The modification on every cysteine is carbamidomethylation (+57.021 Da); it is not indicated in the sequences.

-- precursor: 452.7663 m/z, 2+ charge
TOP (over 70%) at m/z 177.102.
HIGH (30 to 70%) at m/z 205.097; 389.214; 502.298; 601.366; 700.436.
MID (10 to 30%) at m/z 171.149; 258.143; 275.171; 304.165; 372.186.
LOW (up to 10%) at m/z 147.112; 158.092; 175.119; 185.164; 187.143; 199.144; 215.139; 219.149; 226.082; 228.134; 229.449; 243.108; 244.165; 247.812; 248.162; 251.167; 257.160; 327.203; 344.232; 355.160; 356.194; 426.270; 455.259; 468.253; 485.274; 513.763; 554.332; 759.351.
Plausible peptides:
1) GFVVINQK - 98%
PTMs: none | Calculated monoisotopic mass: 903.5178 Da | Backbone bonds with an ion: 6 of 7 | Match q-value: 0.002 | Species: Caenorhabditis elegans | Measured neutral mass: 903.518 Da
Peak assignments: 177.102 = a2, 601.366 = y5, 502.298 = y4, 205.097 = b2, 700.436 = y6, 389.214 = y3, 304.165 = b3, 258.143 = y2-NH3, 171.149 = internal VV-CO, 372.186 = y3-NH3, 275.171 = y2, 243.108 = internal NQ, 199.144 = internal VV, 147.112 = y1, 257.160 = y2-H2O, 228.134 = internal IN, 455.259 = internal VINQ, 356.194 = internal INQ, 485.274 = y4-NH3, 327.203 = internal VIN, 426.270 = internal VVIN

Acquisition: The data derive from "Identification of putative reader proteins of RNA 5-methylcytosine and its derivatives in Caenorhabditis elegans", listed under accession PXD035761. organism=Caenorhabditis elegans. Conditions of this sample: material: whole worm lysate, RNA bait pulldown; time: gravid adult; medium: NGM plates with E. coli HB101. Cleavage enzyme: trypsin. Note that the instrument was Q Exactive. Fragments with a clear isotope pattern were recalculated as singly charged ions.